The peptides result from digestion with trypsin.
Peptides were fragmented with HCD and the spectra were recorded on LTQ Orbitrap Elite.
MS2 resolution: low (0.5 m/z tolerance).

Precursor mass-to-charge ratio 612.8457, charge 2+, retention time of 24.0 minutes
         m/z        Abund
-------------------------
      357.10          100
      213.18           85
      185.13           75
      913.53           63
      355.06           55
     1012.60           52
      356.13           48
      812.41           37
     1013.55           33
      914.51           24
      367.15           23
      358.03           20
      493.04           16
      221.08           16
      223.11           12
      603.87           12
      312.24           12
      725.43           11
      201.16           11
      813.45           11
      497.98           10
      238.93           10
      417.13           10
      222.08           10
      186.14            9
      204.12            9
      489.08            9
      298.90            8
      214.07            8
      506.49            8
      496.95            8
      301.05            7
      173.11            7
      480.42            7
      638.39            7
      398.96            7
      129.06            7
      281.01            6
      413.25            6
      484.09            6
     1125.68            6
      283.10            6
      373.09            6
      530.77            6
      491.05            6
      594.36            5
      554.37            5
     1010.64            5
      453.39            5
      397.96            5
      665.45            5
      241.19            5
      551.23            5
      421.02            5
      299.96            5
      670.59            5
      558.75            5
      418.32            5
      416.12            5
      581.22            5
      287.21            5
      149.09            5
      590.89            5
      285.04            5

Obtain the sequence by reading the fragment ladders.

Precursor: m/z 612.8457; charge: 2+; neutral mass: 1223.677 Da.

We read the y series from the C-terminus, starting from water plus a proton (19.018):
y2 204.12: +185.10 = a gap that may be A + N, or G + K/Q (this step gives no order)
y3 367.15: +163.03 = Y
y4 480.42: +113.27 = L/I
y5 551.23: +70.81 = A
y6 638.39: +87.16 = S
y7 725.43: +87.04 = S
y8 812.41: +86.98 = S
y9 913.53: +101.12 = T
y10 1012.60: +99.07 = V
y11 1125.68: +113.08 = L/I
The last y ion falls 99.00 short of MH+, which corresponds to V

The b series goes from the N-terminus, and its starting value is a proton (1.007):
b2 213.18: +212.17 = a gap that may be D + P, or L/I + V (this step gives no order)
b3 312.24: +99.06 = V
b4 413.25: +101.01 = T

These steps get as far as VLVTSSSALY[185.10 Da], leaving the gaps open. I and L are not distinguished.

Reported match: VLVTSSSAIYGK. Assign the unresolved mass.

GK weighs 185.116, for the gap of 185.10.
Calculated mass 1223.676 Da; observed 1223.677 Da.

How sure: 0.99
Fragment assignments:
mz,ion
204.12,y2 +GK
367.15,y3 +Y
480.42,y4 +I
551.23,y5 +A
638.39,y6 +S
725.43,y7 +S
812.41,y8 +S
913.53,y9 +T
1012.60,y10 +V
1125.68,y11 +L
213.18,b2 +VL
312.24,b3 +V
413.25,b4 +T
129.06,y1-H2O
497.98,y10-H2O²⁺
185.13,a2
603.87,prec-H2O²⁺
813.45,y8 iso1
914.51,y9 iso1
1013.55,y10 iso1